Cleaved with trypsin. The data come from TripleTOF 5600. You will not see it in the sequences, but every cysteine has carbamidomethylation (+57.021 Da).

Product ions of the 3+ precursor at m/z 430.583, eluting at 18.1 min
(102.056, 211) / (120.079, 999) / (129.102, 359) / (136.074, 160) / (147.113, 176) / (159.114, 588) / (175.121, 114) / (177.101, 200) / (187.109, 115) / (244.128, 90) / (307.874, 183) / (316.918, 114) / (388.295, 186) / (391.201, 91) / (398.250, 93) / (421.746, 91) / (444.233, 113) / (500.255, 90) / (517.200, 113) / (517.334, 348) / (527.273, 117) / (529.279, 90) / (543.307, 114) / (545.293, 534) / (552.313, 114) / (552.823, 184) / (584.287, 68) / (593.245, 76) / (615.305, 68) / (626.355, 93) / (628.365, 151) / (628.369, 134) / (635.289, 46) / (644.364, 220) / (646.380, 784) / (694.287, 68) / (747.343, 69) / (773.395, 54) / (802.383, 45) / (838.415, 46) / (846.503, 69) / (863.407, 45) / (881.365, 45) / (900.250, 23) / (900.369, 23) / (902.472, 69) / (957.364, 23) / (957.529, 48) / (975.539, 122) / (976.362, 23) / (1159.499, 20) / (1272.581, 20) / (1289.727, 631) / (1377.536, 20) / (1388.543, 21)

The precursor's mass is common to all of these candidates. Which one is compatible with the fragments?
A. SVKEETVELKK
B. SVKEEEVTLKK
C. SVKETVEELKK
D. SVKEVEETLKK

Candidate C, SVKETVEELKK. How many b and y ions does each candidate match? 8 for A, 6 for B, 11 for C and 7 for D.

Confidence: high
What each peak is:
y1+: 147.113
y3+: 388.295
y4+: 517.334
y5+: 646.380
y7+: 846.503
y8+: 975.539
y9++: 552.313
b2+: 187.109
b5+: 545.293
b6+: 644.364
b7+: 773.395
y1-H2O+: 129.102
y5-H2O+: 628.365
y8-H2O+: 957.529
y9-H2O++: 543.307
b5-H2O+: 527.273
b6-H2O+: 626.355
a2+: 159.114
precursor+: 1289.727
imm. E: 102.056